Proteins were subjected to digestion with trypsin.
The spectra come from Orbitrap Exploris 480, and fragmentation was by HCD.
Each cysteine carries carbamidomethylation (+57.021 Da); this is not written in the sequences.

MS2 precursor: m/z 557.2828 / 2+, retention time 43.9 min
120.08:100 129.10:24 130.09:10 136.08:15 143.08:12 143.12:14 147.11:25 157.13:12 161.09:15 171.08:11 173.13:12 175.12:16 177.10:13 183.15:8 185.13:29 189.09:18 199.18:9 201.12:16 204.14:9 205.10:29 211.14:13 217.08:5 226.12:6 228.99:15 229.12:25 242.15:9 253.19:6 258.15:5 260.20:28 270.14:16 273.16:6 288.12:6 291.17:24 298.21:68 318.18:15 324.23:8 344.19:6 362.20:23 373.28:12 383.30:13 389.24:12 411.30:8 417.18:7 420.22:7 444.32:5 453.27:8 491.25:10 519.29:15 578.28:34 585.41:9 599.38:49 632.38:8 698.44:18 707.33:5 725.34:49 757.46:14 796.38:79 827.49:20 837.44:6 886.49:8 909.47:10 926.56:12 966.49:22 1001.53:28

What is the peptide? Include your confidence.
{"FGIAFSEASGK": "secure, 99%"}

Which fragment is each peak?
120.08 -> imm(F) | 129.10 -> y1-H2O | 130.09 -> y1-NH3 | 147.11 -> y1 | 157.13 -> internal-IA-CO | 177.10 -> a2 | 185.13 -> internal-IA | 189.09 -> internal-SE-CO | 204.14 -> y2 | 205.10 -> b2 | 217.08 -> internal-SE | 242.15 -> internal-GIA | 273.16 -> y3-H2O | 288.12 -> internal-SEA | 291.17 -> y3 | 318.18 -> b3 | 344.19 -> y4-H2O | 362.20 -> y4 | 491.25 -> y5 | 578.28 -> y6 | 707.33 -> y7-H2O | 725.34 -> y7 | 796.38 -> y8 | 909.47 -> y9 | 966.49 -> y10

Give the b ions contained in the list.
b2 and b3.